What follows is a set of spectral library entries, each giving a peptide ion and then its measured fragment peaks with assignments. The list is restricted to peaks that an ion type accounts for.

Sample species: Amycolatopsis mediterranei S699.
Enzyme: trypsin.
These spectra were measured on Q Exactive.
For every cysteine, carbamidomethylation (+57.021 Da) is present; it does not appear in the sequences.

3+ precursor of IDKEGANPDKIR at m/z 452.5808
'158.093': 90 = y1-NH3
'175.119': 721 = y1
'201.124': 241 = a2
'229.119': 87 = b2
'244.129': 208 = int DK
'314.692': 701 = y5^2
'373.173': 101 = int DKE
'416.297': 597 = y3
'435.743': 249 = y8^2
'491.258': 201 = y9-H2O^2
'500.260': 248 = y9^2
'531.324': 307 = y4
'564.311': 541 = y10^2
'613.313': 294 = y11-NH3^2
'621.824': 705 = y11^2
'628.375': 999 = y5
'742.417': 224 = y6
'870.476': 484 = y8
'982.493': 174 = y9-NH3
'999.519': 397 = y9
Estimated probability: 99%

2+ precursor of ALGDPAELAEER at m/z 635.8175
'102.055': 162 = imm(E)
'157.133': 686 = a2
'175.117': 118 = y1
'185.128': 361 = b2
'286.136': 91 = int LGD
'457.731': 163 = y8^2
'617.321': 111 = y5
'746.359': 146 = y6
'817.391': 117 = y7
'914.452': 999 = y8
'1086.494': 385 = y10
Estimated probability: 99%

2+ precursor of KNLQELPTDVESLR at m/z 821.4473
'175.119': 39 = y1
'243.146': 68 = b2
'288.203': 45 = y2
'328.236': 39 = a3
'338.219': 36 = b3-H2O
'356.230': 67 = b3
'375.236': 54 = y3
'467.262': 60 = b4-NH3
'484.283': 45 = b4
'504.286': 37 = y4
'585.337': 39 = y5-H2O
'596.301': 58 = b5-NH3
'603.345': 191 = y5
'613.332': 62 = b5
'709.394': 53 = b6-NH3
'726.419': 215 = b6
'812.430': 55 = p-H2O^2
'812.933': 209 = p-NH3^2
'819.413': 44 = y7
'916.470': 999 = y8
'1029.557': 288 = y9
'1158.589': 340 = y10
'1286.643': 236 = y11
'1399.743': 194 = y12
'1513.774': 67 = y13
Estimated probability: 99%